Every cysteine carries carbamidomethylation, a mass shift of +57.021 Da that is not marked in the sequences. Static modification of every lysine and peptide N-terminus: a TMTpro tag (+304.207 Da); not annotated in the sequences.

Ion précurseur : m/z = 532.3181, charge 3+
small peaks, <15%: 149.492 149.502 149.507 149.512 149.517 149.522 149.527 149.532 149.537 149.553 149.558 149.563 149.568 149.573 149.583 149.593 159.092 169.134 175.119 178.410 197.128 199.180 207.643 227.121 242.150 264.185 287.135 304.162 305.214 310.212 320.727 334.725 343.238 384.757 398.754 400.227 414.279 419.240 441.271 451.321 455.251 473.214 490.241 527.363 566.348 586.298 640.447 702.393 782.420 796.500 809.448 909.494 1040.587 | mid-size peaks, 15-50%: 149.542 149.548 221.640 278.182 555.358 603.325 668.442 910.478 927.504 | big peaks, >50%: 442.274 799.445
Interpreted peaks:
mz,ion
799.445,y6+
442.274,b1+
555.358,b2+
603.325,y4+
278.182,b2++
668.442,b3+
221.640,b1++
927.504,y7+
910.478,y7-NH3+
702.393,y5+
175.119,y1+
398.754,b4++
490.241,y3+
414.279,a1+
169.134,internal-PV-CO
334.725,b3++
455.251,y7-H2O++
796.500,b4+
197.128,internal-PV
1040.587,y8+
400.227,y6++
310.212,internal-PVL
159.092,imm(W)
527.363,a2+
473.214,y3-NH3+
909.494,y7-H2O+
782.420,y6-NH3+
640.447,a3+
305.214,intact tag
304.162,y2+
586.298,y4-NH3+
242.150,internal-LQ
287.135,y2-NH3+
Putative IDs: {"HLLQPVLWER": "very strong, 99%"}
PTMs: only the fixed ones
Error: +0.6 ppm
Explained intensity: 73%
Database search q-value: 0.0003
Organism: Homo sapiens
Cleavage: one end was not made by the enzyme
Order not fixed by the main ion series: none

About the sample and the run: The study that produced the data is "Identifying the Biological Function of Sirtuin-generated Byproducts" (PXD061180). Species sampled: Homo sapiens. Sample details: strain: HCT116; material: cell lysate; extract: soluble fraction after 48-58 °C heat gradient; multiplexed treatments: water control, O-acetyl-ADP-ribose, ADP-ribose, nicotinamide, NAD, AMP (1 mM each). The peptides result from digestion with trypsin. Precursors were fragmented using HCD; instrument: Orbitrap Fusion Lumos.